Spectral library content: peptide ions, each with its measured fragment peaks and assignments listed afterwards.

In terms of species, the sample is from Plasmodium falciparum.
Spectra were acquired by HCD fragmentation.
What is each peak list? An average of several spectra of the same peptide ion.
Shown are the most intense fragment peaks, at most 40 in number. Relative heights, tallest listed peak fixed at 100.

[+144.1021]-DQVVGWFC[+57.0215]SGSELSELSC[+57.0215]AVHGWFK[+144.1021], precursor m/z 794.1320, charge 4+
110.071 27.7 "imm. H"
130.065 23.1
133.043 20.8 "imm. C(cam)"
136.076 36.6
159.092 67.8 "imm. W"
175.108 20.8
184.074 26.5
201.124 14.8 "internal LS"
211.010 21.0
215.139 28.1
217.082 21.7 "internal SE"
229.155 15.0
244.108 22.0 "internal GW"
291.215 58.4 "y1"
312.192 14.7
330.167 18.1 "internal SEL"
388.196 35.0 "b2"
438.284 39.0 "y2"
459.270 27.1
487.264 76.0 "b3"
586.333 88.0 "b4"
618.813 15.7
624.363 17.7 "y3"
643.354 100.0 "b5"
674.852 22.3 "y10^2"
681.385 65.1 "y4"
739.376 22.4 "y11^2"
782.890 74.9 "y12^2"
801.439 44.7 "a6"
818.445 73.6 "y5"
829.435 63.0 "b6"
839.431 28.5 "y13^2"
839.933 32.6 "y13^2 iso1"
917.517 19.8 "y6"
975.980 17.4 "y16^2"
976.495 44.0 "b7"
1019.494 17.3 "y17^2"
1019.997 23.9 "y17^2 iso1"
1099.514 16.0 "y18^2"
1235.610 23.1 "y9"
ID confidence: very high